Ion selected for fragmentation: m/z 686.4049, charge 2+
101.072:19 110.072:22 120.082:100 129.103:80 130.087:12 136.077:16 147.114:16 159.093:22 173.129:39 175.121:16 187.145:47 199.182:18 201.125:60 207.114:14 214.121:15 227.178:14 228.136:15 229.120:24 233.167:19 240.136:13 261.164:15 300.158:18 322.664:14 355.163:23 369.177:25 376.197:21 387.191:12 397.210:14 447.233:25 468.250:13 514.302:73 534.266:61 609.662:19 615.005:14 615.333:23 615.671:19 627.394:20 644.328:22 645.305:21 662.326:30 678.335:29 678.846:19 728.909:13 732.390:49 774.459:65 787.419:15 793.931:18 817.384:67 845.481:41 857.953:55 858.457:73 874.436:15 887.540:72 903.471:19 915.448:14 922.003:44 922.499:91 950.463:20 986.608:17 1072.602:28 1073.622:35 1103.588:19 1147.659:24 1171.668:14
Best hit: SLVNLITENQIK
Certainty: fairly high
Mods: none | Chemical formula: C60H106N16O20 | Organism: Acididesulfobacillus acetoxydans | Measured neutral mass: 1370.795 Da | Order not shown by the fragments: S1-L2, N4-L5, T7-I11
Fragment ions: y1-18 129.103, b2 201.125, y6 732.390, y7 845.481, a2 173.129, y9 1072.602, immonium Q 101.072, y1 147.114, y10 1171.668, b4-17 397.210, y1-17 130.087
Likely interfering peptide: FLEESRDILHDYDLTSFQSASNR, 4+, precursor 686.58. Ions: y1 175.121, y3 376.197, y4 447.233, y5 534.266, y6 662.326

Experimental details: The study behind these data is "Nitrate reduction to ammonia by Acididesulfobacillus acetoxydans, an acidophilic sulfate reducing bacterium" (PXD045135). The sample material stems from Acididesulfobacillus acetoxydans. Conditions of this sample: strain: DSM 29876; material: cells; medium: anoxic basal medium with glycerol and yeast extract; time: mid-exponential phase; treatment: nitrate as electron acceptor (20 mM nitrate). Digest: trypsin. These are HCD spectra acquired on Orbitrap Exploris 480.